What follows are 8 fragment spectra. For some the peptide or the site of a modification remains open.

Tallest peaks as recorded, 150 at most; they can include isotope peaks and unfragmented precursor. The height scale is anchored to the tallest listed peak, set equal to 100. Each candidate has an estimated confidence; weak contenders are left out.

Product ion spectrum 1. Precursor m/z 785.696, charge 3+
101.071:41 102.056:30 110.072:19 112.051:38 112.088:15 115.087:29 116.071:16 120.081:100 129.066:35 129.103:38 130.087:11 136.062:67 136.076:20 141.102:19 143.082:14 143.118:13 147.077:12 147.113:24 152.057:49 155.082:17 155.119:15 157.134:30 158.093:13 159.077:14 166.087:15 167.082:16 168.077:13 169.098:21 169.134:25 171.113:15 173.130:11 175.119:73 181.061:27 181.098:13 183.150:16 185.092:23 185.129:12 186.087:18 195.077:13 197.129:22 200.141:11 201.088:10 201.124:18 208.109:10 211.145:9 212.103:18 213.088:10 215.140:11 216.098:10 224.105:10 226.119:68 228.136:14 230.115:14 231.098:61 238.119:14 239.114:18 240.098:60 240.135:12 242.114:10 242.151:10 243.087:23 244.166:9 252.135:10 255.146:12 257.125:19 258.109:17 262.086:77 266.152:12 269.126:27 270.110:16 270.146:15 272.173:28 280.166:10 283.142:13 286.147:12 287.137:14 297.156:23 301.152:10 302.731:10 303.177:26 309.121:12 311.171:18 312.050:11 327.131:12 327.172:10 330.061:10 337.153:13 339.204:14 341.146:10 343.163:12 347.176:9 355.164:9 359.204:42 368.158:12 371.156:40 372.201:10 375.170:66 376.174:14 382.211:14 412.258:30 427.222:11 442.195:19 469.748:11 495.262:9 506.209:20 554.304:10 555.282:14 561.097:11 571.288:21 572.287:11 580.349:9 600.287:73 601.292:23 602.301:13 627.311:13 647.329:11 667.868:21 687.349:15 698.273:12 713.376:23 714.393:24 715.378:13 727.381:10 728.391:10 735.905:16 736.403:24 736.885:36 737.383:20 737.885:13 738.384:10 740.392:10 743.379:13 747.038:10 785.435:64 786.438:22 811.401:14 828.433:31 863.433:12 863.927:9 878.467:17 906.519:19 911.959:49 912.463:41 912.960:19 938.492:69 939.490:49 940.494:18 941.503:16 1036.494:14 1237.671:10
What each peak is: 101.071 a1, 112.088 Imm-R-NH3, 120.081 Imm-F, 158.093 a2, 168.077 b2-H2O, 175.119 y1, 186.087 b2, 252.135 int. ATP-H2O, 255.146 y2-NH3, 269.126 b3-H2O, 270.110 b3-NH3, 270.146 int. ATP, 272.173 y2, 286.147 y5^2, 287.137 b3, 359.204 y3, 382.211 int. PGNL, 506.209 y9^2, 571.288 y5, 572.287 y5 iso1, 743.379 y7, 863.433 y17-H3PO4^2, 863.927 y17-H3PO4^2 iso1, 911.959 y18-H3PO4^2, 912.463 y18-H3PO4^2 iso1, 912.960 y18-H3PO4^2 iso2
Candidate peptides: {"QGTFPGNLSRTPSST(+79.97)ATPDSPR as its M+1 isotope": "30%", "QGTFPGNLSRTPSS(+79.97)TATPDSPR as its M+1 isotope": "20%", "QGTFPGNLSRT(+79.97)PSSTATPDSPR as its M+1 isotope": "15%", "QGTFPGNLSRTPSSTAT(+79.97)PDSPR as its M+1 isotope": "15%", "none of these": "20%"}
The fragments leave the site open.
Neutral mass: 2354.066 Da (M+1 peak)

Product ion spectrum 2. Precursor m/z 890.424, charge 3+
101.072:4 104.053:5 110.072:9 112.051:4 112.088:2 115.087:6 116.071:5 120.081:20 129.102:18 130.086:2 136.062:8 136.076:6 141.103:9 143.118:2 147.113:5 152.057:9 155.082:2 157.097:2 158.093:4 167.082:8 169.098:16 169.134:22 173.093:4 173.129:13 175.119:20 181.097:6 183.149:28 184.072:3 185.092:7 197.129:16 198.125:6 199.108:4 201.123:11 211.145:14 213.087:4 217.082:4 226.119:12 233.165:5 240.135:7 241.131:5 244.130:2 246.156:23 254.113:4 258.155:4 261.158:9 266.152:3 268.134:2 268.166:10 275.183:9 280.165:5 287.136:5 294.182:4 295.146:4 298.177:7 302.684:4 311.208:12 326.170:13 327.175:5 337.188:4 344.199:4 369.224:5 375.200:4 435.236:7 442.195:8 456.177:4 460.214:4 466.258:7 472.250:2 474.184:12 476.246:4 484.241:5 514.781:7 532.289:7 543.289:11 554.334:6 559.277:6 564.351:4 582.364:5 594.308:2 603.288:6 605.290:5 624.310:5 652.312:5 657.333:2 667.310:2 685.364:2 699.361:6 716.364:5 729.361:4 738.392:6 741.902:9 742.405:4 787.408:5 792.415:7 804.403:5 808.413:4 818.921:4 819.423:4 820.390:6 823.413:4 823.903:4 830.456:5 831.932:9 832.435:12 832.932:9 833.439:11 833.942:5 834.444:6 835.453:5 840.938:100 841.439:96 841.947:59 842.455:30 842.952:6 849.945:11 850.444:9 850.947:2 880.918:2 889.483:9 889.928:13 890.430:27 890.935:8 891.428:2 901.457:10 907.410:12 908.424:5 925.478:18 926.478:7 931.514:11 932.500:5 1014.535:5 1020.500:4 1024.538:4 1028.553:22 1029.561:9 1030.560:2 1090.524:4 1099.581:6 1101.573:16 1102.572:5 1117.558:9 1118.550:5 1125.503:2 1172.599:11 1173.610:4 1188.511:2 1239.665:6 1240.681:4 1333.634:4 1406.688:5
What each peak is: 101.072 Imm-Q, 120.081 Imm-F, 129.102 y1-H2O, 130.086 y1-NH3, 147.113 y1, 233.165 a2, 244.130 y2-NH3, 261.158 b2, 344.199 b3-H3PO4, 375.200 y3, 476.246 y4, 554.334 b5-H3PO4, 559.277 y10^2, 605.290 y5, 652.312 b5, 667.310 y12^2, 820.390 y7, 907.410 y8, 1020.500 y9, 1117.558 y10, 1125.503 b10, 1333.634 y12
Candidate peptides: {"FLT(+79.97)PLPSSSDPIDTPLSSQETNNK as its M+1 isotope": "80%", "none of these": "20%"}
Neutral mass: 2668.250 Da (M+1 peak)

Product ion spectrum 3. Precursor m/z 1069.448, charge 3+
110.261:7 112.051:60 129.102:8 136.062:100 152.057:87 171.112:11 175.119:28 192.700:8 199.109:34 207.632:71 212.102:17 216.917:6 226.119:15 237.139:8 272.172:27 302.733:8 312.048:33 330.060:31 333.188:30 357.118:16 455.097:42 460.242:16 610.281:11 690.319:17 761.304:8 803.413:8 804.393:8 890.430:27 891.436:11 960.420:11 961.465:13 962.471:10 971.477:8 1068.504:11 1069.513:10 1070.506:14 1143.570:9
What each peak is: 171.112 a2, 175.119 y1, 199.109 b2, 333.188 y3, 690.319 y6, 803.413 y7, 890.430 y8, 891.436 y8 iso1, 960.420 y17-NH3^2, 961.465 y9, 962.471 y9 iso1, 1143.570 y11-H3PO4
Candidate peptides: {"TPNPQS(+79.97)SSSSSQSQSQHQS(+79.97)LASIQNDSAR as its M+2 isotope": "10%", "TPNPQSS(+79.97)SSSSQSQSQHQS(+79.97)LASIQNDSAR as its M+2 isotope": "10%", "TPNPQSSSSSSQSQS(+79.97)QHQS(+79.97)LASIQNDSAR as its M+2 isotope": "10%", "TPNPQSSS(+79.97)SSSQSQSQHQS(+79.97)LASIQNDSAR as its M+2 isotope": "10%", "none of these": "60%"}
The fragments leave the site open.
Neutral mass: 3205.322 Da (M+2 peak)

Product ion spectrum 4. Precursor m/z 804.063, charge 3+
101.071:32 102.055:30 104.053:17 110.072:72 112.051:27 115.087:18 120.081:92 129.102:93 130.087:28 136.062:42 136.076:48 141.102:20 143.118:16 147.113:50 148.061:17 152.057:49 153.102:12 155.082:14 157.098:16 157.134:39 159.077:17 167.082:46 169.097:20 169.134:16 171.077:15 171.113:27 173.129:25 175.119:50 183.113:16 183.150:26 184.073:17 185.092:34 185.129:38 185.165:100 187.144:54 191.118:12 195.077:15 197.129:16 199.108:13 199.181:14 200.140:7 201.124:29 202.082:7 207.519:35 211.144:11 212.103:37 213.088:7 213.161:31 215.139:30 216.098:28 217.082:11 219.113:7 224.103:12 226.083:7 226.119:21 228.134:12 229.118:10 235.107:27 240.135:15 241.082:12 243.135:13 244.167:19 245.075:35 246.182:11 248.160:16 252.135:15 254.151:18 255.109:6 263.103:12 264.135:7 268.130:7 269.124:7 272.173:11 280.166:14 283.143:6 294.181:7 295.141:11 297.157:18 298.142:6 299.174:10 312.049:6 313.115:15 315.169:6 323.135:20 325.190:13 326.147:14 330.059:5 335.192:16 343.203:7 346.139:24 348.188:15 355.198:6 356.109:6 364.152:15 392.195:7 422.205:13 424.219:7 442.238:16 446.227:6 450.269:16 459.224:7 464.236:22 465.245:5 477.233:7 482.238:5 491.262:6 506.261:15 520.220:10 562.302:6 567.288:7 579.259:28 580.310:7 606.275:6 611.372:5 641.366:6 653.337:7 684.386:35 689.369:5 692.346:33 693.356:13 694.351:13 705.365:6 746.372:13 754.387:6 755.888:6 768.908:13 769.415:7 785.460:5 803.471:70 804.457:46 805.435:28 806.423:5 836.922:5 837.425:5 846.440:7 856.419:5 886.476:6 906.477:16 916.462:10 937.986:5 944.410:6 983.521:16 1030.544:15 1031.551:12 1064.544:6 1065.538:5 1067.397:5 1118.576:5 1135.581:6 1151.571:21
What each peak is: 101.071 Imm-Q, 102.055 Imm-E, 129.102 y1-H2O, 130.087 y1-NH3, 147.113 y1, 157.134 a2, 185.129 b2, 248.160 y2, 335.192 y3, 446.227 y4-H2O, 464.236 y4, 567.288 y11-H2O^2, 579.259 y5, 580.310 b6-NH3, 692.346 y6, 906.477 y8, 944.410 b9-H2O, 1064.544 y10, 1065.538 y10 iso1, 1151.571 y11
Candidate peptides: {"ALLGQNS(+79.97)PTPSISGTTLLDESTK": "35%", "ALLGQNSPT(+79.97)PSISGTTLLDESTK": "25%", "ALLGQNSPTPS(+79.97)ISGTTLLDESTK": "15%", "ALLGQNSPTPSIS(+79.97)GTTLLDESTK": "5%", "none of these": "20%"}
The fragments leave the site open.
Neutral mass: 2409.167 Da

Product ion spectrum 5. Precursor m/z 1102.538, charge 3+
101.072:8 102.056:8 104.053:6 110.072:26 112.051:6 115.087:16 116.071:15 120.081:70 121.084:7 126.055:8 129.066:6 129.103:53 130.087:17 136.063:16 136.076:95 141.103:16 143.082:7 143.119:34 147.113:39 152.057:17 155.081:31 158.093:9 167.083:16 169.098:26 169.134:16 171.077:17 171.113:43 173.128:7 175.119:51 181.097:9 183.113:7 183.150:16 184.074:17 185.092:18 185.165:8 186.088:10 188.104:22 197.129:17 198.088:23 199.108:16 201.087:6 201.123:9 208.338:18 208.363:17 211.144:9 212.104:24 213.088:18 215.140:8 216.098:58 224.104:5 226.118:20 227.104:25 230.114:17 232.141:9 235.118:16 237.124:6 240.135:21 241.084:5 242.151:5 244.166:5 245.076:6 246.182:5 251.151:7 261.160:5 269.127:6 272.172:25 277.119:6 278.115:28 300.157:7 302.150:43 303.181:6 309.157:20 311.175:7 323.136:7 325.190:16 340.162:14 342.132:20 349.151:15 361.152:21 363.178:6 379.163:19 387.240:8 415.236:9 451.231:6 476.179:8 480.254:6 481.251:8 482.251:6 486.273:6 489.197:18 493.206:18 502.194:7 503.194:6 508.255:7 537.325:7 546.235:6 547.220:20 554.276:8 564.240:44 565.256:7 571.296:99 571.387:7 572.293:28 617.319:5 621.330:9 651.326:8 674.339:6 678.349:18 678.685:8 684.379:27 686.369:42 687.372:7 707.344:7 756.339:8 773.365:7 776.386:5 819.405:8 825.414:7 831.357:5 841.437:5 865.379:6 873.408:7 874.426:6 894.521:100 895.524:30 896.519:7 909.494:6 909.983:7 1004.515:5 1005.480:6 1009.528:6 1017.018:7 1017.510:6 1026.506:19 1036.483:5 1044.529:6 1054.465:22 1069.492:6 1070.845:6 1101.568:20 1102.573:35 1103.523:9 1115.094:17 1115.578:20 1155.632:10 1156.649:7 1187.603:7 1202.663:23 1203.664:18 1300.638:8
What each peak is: 101.072 Imm-Q, 110.072 Imm-H, 120.081 Imm-F, 121.084 Imm-F iso1, 136.076 Imm-Y, 158.093 y1-NH3, 175.119 y1, 188.104 a2, 198.088 b2-H2O, 216.098 b2, 226.118 int. APG, 232.141 y2, 240.135 int. AAP, 302.150 int. PGF, 325.190 int. LPN, 340.162 int. PNQ, 349.151 int. YNA, 361.152 b3-H2O, 363.178 int. PHQ, 379.163 b3, 415.236 int. PGFL, 476.179 b4-NH3, 493.206 b4, 546.235 b5-H2O, 547.220 b5-NH3, 554.276 y5-NH3, 564.240 b5, 571.296 y5, 684.379 y6, 865.379 b8, 894.521 y8, 895.524 y8 iso1, 909.494 y18-H3PO4^2, 1115.094 y23-H3PO4^2, 1202.663 y12-H3PO4, 1203.664 y12-H3PO4 iso1, 1300.638 y12
Candidate peptides: {"NTYNAPGFLPN(+0.98)GAAPHQGPVPGAT(+79.97)PLLPNQGR as its M+1 isotope": "40%", "NTYNAPGFLPNGAAPHQ(+0.98)GPVPGAT(+79.97)PLLPNQGR as its M+1 isotope": "40%", "NTYNAPGFLPNGAAPHQGPVPGAT(+79.97)PLLPNQGR as its M+2 isotope": "5%"}
Deamidation and a 13C precursor both add about 1 Da.
Neutral mass: 3304.592 Da (M+1 peak)

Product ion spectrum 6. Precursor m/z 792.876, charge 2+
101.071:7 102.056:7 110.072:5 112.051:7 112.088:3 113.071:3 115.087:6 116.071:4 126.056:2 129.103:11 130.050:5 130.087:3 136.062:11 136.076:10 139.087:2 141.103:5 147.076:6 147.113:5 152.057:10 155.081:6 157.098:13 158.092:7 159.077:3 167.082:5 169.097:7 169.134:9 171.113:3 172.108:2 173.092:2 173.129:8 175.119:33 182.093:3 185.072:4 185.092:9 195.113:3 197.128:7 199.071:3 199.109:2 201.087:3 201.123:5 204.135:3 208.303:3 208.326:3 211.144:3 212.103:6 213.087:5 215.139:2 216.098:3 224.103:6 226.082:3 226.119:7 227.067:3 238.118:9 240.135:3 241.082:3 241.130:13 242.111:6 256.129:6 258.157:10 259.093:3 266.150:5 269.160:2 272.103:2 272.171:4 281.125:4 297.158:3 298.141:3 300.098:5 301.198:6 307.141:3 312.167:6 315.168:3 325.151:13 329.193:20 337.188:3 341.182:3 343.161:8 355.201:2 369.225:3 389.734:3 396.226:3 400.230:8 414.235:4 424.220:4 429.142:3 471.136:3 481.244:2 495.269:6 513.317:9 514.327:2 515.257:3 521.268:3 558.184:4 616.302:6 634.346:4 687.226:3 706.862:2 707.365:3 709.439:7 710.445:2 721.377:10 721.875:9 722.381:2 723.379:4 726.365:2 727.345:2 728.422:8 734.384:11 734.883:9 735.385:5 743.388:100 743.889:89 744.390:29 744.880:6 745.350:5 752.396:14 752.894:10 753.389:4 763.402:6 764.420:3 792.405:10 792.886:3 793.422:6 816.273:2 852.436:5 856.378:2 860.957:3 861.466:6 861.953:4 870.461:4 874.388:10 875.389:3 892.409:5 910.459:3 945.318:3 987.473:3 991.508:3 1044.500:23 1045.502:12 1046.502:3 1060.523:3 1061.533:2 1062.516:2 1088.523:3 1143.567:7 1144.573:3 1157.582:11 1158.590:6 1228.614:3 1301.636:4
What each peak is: 102.056 Imm-E, 112.088 Imm-R-NH3, 158.092 y1-NH3, 175.119 y1, 241.130 b2-NH3, 258.157 b2, 301.198 a3, 312.167 b3-NH3, 329.193 b3, 495.269 b5-H3PO4, 521.268 y5, 634.346 y6, 723.379 b7-H3PO4, 743.388 prec-H3PO4^2, 743.889 prec-H3PO4^2 iso1, 744.390 prec-H3PO4^2 iso2, 763.402 y7, 991.508 y9, 1060.523 y10-H3PO4, 1061.533 y10-H3PO4 iso1, 1157.582 y11-H3PO4, 1158.590 y11-H3PO4 iso1, 1228.614 y12-H3PO4
Candidate peptides: {"TRAPS(+79.97)VEELSSTAR as its M+1 isotope": "99%"}
Share of listed intensity explained: 37%
Backbone bonds with an ion: 7 of 13
Neutral mass: 1583.737 Da (M+1 peak)
Residues the ladder does not order: T1-R2, P4-S5, V6-E7, S10-A13

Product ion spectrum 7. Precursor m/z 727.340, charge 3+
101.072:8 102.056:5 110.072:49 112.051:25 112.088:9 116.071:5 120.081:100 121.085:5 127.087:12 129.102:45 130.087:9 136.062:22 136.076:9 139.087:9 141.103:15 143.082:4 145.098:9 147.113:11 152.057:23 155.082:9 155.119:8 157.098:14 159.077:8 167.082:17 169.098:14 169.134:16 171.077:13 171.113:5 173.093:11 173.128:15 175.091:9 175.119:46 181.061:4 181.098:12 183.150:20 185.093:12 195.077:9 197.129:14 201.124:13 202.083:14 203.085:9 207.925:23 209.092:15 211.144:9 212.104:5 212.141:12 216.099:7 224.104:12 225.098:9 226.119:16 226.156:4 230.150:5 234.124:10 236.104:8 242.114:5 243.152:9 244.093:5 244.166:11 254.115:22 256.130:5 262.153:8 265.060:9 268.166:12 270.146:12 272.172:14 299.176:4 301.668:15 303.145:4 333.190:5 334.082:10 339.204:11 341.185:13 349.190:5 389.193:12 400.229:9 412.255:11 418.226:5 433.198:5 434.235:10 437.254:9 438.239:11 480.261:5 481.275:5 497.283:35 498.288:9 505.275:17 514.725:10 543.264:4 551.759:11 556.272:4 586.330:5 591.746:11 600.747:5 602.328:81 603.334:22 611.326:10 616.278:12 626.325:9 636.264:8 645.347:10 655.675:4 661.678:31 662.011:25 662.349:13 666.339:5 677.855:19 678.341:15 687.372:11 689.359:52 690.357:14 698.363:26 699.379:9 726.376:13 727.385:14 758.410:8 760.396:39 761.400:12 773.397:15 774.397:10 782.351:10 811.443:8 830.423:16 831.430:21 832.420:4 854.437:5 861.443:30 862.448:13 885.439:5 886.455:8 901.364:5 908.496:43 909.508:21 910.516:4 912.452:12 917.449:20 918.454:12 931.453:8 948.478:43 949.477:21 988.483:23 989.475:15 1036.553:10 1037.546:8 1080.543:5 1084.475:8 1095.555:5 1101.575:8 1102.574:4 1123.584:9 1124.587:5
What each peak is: 110.072 Imm-H, 112.088 Imm-R-NH3, 120.081 Imm-F, 121.085 Imm-F iso1, 136.076 Imm-Y, 175.119 y1, 216.099 int. SGA, 226.119 int. GAP, 303.145 b2-NH3, 339.204 int. GAPL, 389.193 b3-H3PO4, 400.229 y4, 480.261 y5-NH3, 497.283 y5, 498.288 y5 iso1, 551.759 b10-H3PO4^2, 591.746 b10-H2O^2, 600.747 b10^2, 611.326 y6, 636.264 b11^2, 698.363 y7, 811.443 y8, 901.364 b7-H2O, 908.496 y9, 1036.553 y11, 1123.584 y12, 1124.587 y12 iso1
Candidate peptides: {"YRS(+79.97)PTFSHSGAPLSNPPAGR as its M+1 isotope": "70%", "YRSPTFS(+79.97)HSGAPLSNPPAGR as its M+1 isotope": "15%", "YRSPT(+79.97)FSHSGAPLSNPPAGR as its M+1 isotope": "5%"}
The fragments leave the site open.
Neutral mass: 2178.998 Da (M+1 peak)

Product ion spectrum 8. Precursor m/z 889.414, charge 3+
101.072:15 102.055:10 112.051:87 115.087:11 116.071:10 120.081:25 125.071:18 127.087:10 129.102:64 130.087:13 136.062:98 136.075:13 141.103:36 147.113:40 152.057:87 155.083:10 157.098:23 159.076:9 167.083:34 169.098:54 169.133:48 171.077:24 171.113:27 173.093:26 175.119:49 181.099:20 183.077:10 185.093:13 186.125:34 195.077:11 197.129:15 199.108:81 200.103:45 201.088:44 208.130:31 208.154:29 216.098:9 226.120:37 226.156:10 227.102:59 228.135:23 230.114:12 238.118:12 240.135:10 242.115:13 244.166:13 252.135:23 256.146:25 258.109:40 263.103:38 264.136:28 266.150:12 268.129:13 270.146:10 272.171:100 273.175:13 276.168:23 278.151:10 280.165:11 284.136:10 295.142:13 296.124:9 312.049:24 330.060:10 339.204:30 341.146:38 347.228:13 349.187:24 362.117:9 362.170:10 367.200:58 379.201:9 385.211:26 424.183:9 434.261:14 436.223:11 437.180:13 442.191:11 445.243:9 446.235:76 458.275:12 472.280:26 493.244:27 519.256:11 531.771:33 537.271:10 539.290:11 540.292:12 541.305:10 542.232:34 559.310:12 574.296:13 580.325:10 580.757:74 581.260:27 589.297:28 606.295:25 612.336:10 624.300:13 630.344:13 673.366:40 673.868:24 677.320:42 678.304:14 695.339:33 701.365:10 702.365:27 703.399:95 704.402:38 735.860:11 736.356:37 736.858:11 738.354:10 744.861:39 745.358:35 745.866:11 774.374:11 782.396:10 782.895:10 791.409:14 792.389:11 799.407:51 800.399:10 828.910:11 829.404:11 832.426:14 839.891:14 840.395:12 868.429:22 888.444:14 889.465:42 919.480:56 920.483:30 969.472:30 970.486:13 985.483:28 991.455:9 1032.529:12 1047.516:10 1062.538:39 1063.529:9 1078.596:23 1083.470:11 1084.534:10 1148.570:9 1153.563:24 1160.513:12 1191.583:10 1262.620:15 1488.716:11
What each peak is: 101.072 Imm-Q, 102.055 Imm-E, 129.102 y1-H2O, 130.087 y1-NH3, 147.113 y1, 171.077 b2-H2O, 268.129 b3-H2O, 347.228 y3, 367.200 b4-H2O, 385.211 b4, 434.261 y4, 703.399 y7, 704.402 y7 iso1, 735.860 y14-H2O^2, 736.356 y14-NH3^2, 736.858 y14-NH3^2 iso1, 744.861 y14^2, 745.358 y14^2 iso1, 745.866 y14^2 iso2, 828.910 y16^2, 919.480 y9, 920.483 y9 iso1, 1148.570 y11, 1262.620 y12, 1488.716 y14
Candidate peptides: {"STPVSTSAPT(+79.97)PAPENTQSEPTASSLK as its M+1 isotope": "30%", "STPVSTS(+79.97)APTPAPENTQSEPTASSLK as its M+1 isotope": "20%", "ST(+79.97)PVSTSAPTPAPENTQSEPTASSLK as its M+1 isotope": "15%", "S(+79.97)TPVSTSAPTPAPENTQSEPTASSLK as its M+1 isotope": "5%", "none of these": "30%"}
The fragments leave the site open.
Neutral mass: 2665.220 Da (M+1 peak)

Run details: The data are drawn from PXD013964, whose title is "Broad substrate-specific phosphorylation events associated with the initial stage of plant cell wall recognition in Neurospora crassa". Sampled organism(s): Neurospora crassa. Cleaved with trypsin. What were the spectra measured on? Q Exactive.